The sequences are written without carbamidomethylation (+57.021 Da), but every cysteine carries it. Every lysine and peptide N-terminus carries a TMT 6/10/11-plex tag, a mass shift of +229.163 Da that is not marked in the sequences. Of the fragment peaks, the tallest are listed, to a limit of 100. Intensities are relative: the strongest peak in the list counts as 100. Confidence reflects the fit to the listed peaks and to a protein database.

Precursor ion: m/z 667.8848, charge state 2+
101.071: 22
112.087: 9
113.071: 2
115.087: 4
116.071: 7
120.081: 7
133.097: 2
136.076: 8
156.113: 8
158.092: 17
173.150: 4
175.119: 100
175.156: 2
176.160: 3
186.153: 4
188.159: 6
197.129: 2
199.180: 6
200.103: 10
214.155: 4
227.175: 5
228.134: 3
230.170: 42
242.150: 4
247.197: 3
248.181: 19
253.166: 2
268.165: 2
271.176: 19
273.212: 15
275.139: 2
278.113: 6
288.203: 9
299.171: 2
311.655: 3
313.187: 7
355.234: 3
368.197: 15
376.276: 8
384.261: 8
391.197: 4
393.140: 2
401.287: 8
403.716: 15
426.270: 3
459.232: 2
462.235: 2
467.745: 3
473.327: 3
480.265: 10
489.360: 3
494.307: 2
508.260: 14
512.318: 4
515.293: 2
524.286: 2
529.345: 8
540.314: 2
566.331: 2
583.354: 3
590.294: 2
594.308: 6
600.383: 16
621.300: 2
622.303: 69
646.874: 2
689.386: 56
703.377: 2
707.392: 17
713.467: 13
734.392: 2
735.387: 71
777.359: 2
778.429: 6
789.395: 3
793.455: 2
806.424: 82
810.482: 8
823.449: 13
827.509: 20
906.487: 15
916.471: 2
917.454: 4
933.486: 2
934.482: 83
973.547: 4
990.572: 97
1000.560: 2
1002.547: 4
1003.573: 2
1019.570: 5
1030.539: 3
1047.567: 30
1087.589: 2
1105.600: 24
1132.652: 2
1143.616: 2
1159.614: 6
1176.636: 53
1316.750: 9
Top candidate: DYNLAQLLR
How sure: 0.99
PTMs: only the fixed ones; Precursor mass error: -0.5 ppm; Intensity explained: 72%; Backbone bonds with an ion: 8 of 8
Fragment assignments: imm. Q = 101.071 | imm. R-NH3 = 112.087 | imm. Y = 136.076 | y1-NH3+ = 158.092 | y1+ = 175.119 | int LL-CO = 199.180 | int AQ = 200.103 | int QL-CO = 214.155 | int LL = 227.175 | int NL = 228.134 | intact tag = 230.170 | int QL = 242.150 | y2-NH3+ = 271.176 | int YN = 278.113 | y2+ = 288.203 | int NLA = 299.171 | int LAQ = 313.187 | int QLL = 355.234 | y3-NH3+ = 384.261 | int YNL = 391.197 | y3+ = 401.287 | int LAQL = 426.270 | int YNLA = 462.235 | a2+ = 480.265 | b2+ = 508.260 | y4-NH3+ = 512.318 | y4+ = 529.345 | y5-NH3+ = 583.354 | a3+ = 594.308 | y5+ = 600.383 | b3+ = 622.303 | a4+ = 707.392 | y6+ = 713.467 | b4+ = 735.387 | a5+ = 778.429 | b5-NH3+ = 789.395 | b5+ = 806.424 | y7-NH3+ = 810.482 | y7+ = 827.509 | a6+ = 906.487 | b6-H2O+ = 916.471 | b6-NH3+ = 917.454 | b6+ = 934.482 | y8-NH3+ = 973.547 | y8+ = 990.572 | a7+ = 1019.570 | b7-NH3+ = 1030.539 | b7+ = 1047.567 | b8-NH3+ = 1143.616

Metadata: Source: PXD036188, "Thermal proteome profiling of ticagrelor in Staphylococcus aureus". Source organism: Staphylococcus aureus. Conditions of this sample: tmt mix: ticagrelor doses and temperatures (2D thermal proteome profiling). The proteins were cleaved with trypsin. Recorded on Q Exactive.